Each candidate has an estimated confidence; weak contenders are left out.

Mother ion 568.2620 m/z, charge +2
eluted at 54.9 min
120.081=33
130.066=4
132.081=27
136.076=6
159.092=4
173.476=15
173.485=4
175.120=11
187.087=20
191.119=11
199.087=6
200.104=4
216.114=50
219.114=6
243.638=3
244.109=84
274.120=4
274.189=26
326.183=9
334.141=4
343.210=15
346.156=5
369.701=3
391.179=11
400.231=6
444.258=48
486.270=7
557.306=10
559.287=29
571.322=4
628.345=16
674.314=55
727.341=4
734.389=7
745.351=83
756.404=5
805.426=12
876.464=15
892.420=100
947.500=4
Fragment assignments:
175.120 y1
343.210 y3
444.258 y4
559.287 y5
674.314 y6
745.351 y7
892.420 y8
244.109 b2
391.179 b3
326.183 y3-NH3
727.341 y7-H2O
216.114 a2
191.119 int(FA-CO)
219.114 int(FA)
334.141 int(FAD)
120.081 imm(F)
159.092 imm(W)
Potential peptides:
* GWFADDTPAR	0.99
Molecular formula: C51H70N14O16 | Monoisotopic mass: 1134.5094 Da | Error: +0.0 ppm | Share of listed intensity explained: 72% | From protein: Transketolase (tkt, Q728S3) | Position in protein: 195-204 | Taxon: Nitratidesulfovibrio vulgaris
Looks chimeric with: LRTEAYAAAQAAPDVR (3+, m/z 568.30): y2 274.189, y4 486.270, y5 557.306, b5 571.322, y6 628.345, b6 734.389, y7 756.404, b7 805.426, b8 876.464, b9 947.500

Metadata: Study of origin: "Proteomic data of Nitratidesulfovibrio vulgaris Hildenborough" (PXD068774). Organism of origin: Nitratidesulfovibrio vulgaris str. Hildenborough. Sample details: strain: Hildenborough DSM 644; material: whole cell pellet; treatment: no sulfamethoxazole; dose: 0 µM; medium: hydrogen, acetate, sulfate; time: day 31, late stationary phase; extract: tryptic digest of crude extract. Peptides were generated by digestion with trypsin. Run on Orbitrap Fusion, fragmented with HCD.